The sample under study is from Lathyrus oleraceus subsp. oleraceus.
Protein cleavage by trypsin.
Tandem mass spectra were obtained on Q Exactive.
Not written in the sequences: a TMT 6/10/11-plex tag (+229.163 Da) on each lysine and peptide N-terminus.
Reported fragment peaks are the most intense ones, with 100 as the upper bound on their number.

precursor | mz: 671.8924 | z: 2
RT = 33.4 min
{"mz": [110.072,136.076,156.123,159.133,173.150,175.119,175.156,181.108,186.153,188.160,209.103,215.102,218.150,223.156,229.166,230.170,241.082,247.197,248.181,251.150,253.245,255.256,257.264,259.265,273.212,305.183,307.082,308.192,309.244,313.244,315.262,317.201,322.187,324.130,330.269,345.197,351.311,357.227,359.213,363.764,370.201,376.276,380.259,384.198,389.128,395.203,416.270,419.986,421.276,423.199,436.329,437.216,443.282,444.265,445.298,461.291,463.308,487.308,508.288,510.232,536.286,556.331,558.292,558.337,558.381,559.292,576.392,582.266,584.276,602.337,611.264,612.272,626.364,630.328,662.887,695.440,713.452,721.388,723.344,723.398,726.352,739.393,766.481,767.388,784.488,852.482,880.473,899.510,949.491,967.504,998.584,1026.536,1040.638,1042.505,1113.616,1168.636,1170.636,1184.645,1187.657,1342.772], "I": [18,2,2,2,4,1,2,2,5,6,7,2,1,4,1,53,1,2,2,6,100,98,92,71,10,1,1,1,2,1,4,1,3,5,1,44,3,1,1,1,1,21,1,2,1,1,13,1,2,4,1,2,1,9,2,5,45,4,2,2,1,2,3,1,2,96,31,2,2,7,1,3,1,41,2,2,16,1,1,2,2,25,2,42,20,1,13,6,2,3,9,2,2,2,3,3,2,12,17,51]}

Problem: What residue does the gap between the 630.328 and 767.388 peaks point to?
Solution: The gap comes to 137.060. The residue that fits is histidine (H), residue mass 137.059.

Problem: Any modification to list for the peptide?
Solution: Modifications to report: none.

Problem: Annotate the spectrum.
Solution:
ion	m/z
b3	559.292
tag ion	230.170
prec	1342.772
y2	463.308
b1	345.197
b5	767.388
b4	630.328
y3	576.392
a5	739.393
y1	376.276
y5	784.488
H immonium	110.072
y4	713.452
a2	416.270
b6	880.473
b2	444.265
y7	998.584
a4	602.337
y6	899.510
internal DAH	324.130
internal VDAH	423.199
internal AHL	322.187
b7	967.504
b7-H2O	949.491
y2-H2O	445.298
b5 2+	384.198
prec-H2O 2+	662.887
internal DAHL	437.216
y5-H2O	766.481
y3-H2O	558.381
y4-H2O	695.440
a6	852.482
y4 2+	357.227
a1	317.201

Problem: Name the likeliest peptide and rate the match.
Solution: DVDAHLSK 99%

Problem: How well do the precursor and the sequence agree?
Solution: Expected m/z 671.8902; deviation +3.3 ppm.

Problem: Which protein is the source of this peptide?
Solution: Bet v I/Major latex protein domain-containing protein (KIW84_044613, A0A9D5AQL9, Pisum sativum), residues 176 to 183 (shared; other genes: 1).

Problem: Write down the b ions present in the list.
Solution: b1, b2, b3, b4, b5, b6 and b7.